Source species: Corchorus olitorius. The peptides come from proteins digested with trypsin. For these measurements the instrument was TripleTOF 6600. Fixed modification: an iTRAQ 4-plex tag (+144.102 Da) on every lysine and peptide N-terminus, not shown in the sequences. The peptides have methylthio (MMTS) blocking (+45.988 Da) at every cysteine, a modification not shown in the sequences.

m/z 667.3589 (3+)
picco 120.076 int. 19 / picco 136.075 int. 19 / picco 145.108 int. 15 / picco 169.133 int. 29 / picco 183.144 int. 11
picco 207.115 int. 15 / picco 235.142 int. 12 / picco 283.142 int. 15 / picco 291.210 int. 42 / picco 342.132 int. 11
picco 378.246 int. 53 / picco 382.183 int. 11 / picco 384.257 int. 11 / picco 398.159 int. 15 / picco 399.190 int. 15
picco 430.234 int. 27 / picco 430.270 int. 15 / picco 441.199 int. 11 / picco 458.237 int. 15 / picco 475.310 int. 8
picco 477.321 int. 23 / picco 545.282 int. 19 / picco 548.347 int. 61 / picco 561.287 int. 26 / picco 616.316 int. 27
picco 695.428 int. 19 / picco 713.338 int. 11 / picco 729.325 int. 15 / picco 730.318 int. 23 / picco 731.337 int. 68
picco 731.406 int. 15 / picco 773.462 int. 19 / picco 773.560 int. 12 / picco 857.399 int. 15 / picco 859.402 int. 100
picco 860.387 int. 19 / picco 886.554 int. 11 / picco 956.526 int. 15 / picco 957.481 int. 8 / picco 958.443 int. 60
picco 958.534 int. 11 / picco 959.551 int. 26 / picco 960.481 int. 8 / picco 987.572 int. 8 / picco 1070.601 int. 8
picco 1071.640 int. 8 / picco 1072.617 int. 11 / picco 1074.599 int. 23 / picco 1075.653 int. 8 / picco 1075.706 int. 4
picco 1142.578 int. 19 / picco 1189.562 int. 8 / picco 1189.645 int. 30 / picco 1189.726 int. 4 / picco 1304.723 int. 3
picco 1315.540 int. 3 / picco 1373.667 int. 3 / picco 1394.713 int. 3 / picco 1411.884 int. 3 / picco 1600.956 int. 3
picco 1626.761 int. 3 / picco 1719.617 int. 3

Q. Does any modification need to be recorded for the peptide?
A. None.

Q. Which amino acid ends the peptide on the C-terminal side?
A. K = lysine.

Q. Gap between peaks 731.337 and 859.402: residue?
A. Between the peaks lies a gap of 128.065, matching glutamine (Q), for which the residue mass is 128.059.

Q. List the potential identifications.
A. GLDDADQVLAYFAVSK (confident, 99%)

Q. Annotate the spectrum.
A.
* 136.08 = Imm-Y
* 145.11 = cleaved tag
* 291.21 = y(1)
* 378.25 = y(2)
* 430.23 = b(3)
* 477.32 = y(3)
* 548.35 = y(4)
* 616.32 = b(5)
* 695.43 = y(5)
* 731.34 = b(6)
* 859.40 = b(7)
* 958.44 = b(8)
* 1142.58 = b(10)